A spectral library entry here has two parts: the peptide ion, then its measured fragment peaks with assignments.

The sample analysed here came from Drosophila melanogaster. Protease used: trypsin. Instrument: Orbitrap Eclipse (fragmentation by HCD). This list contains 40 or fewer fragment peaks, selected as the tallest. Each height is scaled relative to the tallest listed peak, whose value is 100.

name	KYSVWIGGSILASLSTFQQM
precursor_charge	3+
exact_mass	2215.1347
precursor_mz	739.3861
m/z|RelativeIntensity|Annotation
159.091|30|Imm-W
173.128|9|int(SI-28)
201.123|10|int(SI)
221.128|11|
240.098|17|
254.150|20|
257.125|16|int(QQ)
260.107|48|y2-18
261.091|44|y2-17
272.176|10|
276.135|31|int(FQ)
278.117|37|y2
297.156|9|
318.145|12|
353.182|10|
372.123|17|
388.165|25|y3-18
389.149|26|y3-17
404.192|13|int(FQQ)
406.176|11|y3
464.214|11|int(STFQ)
478.266|13|b4
479.299|11|
479.337|23|
523.295|10|
536.216|12|y4-17
537.296|8|b10-18^2
592.272|11|
664.344|25|b5
777.428|38|b6
891.472|11|b8
960.492|52|b9-18
978.502|66|b9
1063.589|13|a10
1073.576|33|b10-18
1091.586|100|b10
1204.668|23|b11
1275.708|14|b12
1344.728|29|b13-18
1362.738|14|b13
Confidence: 0.99

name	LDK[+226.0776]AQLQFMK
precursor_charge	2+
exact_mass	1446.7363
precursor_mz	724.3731
m/z|RelativeIntensity|Annotation
129.054|19|
129.102|100|y1-18
130.086|22|y1-17
131.070|69|
133.086|51|
136.075|39|
147.101|26|
147.112|44|y1
149.081|44|
159.091|34|
169.097|22|
177.112|23|
187.096|16|
201.123|30|a2
223.117|19|
226.118|32|
235.074|16|
262.118|38|
278.153|26|y2
294.182|23|
306.119|40|
310.158|79|
372.224|16|
375.203|30|
391.208|22|
425.221|53|y3
498.269|19|
544.280|18|
553.278|18|y4
565.277|17|b3-18
583.291|30|b3
588.336|21|
610.320|43|y8^2
666.364|28|y5
765.497|39|
778.813|16|
782.385|16|b5
794.421|32|y6
865.456|71|y7
1029.590|29|
Confidence: 0.90

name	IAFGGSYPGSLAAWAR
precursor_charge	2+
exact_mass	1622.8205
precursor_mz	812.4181
m/z|RelativeIntensity|Annotation
136.075|5|Imm-Y
157.133|4|a2
159.091|2|Imm-W
175.118|3|y1
181.616|2|
185.128|8|b2
200.139|2|
205.097|2|int(FG)
246.155|3|y2
262.119|2|int(FGG)
287.176|2|
331.139|3|
333.155|2|int(AFGG)
349.150|2|int(FGGS)
401.218|2|
417.213|2|
432.234|2|y3
464.753|6|y9^2
466.208|3|
484.218|4|
494.203|2|
503.271|3|y4
512.213|2|
515.260|2|b6-18
537.246|2|
546.285|2|y10^2
565.240|2|
574.309|5|y5
678.326|2|b7-18
687.391|2|y6
774.426|2|y7
831.446|7|y8
911.475|2|y9-17
928.499|100|y9
1091.562|16|y10
1178.594|8|y11
1235.616|11|y12
1292.638|23|y13
1439.708|9|y14
1510.741|2|y15
Confidence: 0.99